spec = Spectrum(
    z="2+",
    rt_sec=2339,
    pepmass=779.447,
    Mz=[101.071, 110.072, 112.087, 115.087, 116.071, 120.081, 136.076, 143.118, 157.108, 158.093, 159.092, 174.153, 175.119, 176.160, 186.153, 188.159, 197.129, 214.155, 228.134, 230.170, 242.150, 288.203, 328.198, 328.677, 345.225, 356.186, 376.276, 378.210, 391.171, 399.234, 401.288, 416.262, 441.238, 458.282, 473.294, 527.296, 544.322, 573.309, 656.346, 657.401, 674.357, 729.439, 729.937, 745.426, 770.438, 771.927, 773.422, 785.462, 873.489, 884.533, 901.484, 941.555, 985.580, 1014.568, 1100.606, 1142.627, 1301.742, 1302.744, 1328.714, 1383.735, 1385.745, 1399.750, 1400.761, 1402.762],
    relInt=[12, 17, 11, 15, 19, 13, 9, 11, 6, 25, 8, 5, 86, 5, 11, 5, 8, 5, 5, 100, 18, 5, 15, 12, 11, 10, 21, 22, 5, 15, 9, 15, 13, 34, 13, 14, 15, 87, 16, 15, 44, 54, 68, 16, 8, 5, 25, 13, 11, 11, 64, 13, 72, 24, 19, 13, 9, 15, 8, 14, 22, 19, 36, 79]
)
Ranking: {"[+229.1629]-K[+100.0160]DTVQIQAGLR": "probable"}
Modifications: a TMT 6/10/11-plex tag on the N-terminus and succinylation on K1; Chemical formula: C64[13C]4H117N18[15N]O22; Monoisotopic mass: 1556.8725 Da; Intensity explained: 59%; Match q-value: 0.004; Protein's organism: Mus musculus; Neutral mass: 1556.879 Da; Order taken from the database: none
Identified fragments:
- y1, 175.119
- y2, 288.203
- y3, 345.225
- y4, 416.262
- y5, 544.322
- y6, 657.401
- y7, 785.462
- y8, 884.533
- y9, 985.580
- y10, 1100.606
- b1, 458.282
- b2, 573.309
- b3, 674.357
- b4, 773.422
- b5, 901.484
- b6, 1014.568
- b7, 1142.627
- y1-H2O, 157.108
- y1-NH3, 158.093
- y3-NH3, 328.198
- y4-NH3, 399.234
- y5-NH3, 527.296
- b3-H2O, 656.346
- a4, 745.426
- a5, 873.489
- prec-H2O(2+), 770.438
- int(QI-CO), 214.155
- int(VQ), 228.134
- int(QI), 242.150
- immonium Q, 101.071
- immonium R-NH3, 112.087
- tag ion, 230.170

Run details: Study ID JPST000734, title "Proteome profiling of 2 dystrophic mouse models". Species: Mus musculus. Experimental condition: strain: C57BL/6 background; material: tibialis anterior muscle; health: mixed: healthy and Duchenne muscular dystrophy models; time: 80 weeks of age; multiplexed genotypes: wild type, mdx, mdx52 (3 mice each); fraction: IEF fraction 37. Peptides were generated by digestion with trypsin. Acquired on Q Exactive with HCD.